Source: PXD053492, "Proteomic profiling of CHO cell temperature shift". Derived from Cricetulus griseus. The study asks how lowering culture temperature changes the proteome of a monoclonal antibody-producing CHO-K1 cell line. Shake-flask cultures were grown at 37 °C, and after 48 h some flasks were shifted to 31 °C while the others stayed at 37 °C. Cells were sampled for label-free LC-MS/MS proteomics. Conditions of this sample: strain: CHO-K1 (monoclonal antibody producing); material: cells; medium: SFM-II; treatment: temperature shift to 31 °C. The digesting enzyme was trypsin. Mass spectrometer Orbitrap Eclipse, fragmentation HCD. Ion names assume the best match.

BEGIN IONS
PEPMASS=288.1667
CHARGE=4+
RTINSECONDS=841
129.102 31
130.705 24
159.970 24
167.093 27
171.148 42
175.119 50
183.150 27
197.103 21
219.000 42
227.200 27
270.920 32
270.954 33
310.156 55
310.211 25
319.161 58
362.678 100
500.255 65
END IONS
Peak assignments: [(175.119, "y1"), (310.156, "y5-H2O²⁺"), (310.211, "b3-NH3"), (319.161, "y5²⁺"), (362.678, "y6²⁺"), (500.255, "y4")]
What it could be:
* KVVVSHSTHR (good)
Modified residues: none | Monoisotopic mass: 1148.6414 Da | Mass error: -3.2 ppm | Bonds covered: 4 of 9 | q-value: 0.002 | From protein: Eukaryotic translation initiation factor 3 subunit M (Eif3m, G3GZB1) | Protein positions: 331-340 | Precursor neutral mass: 1148.638 Da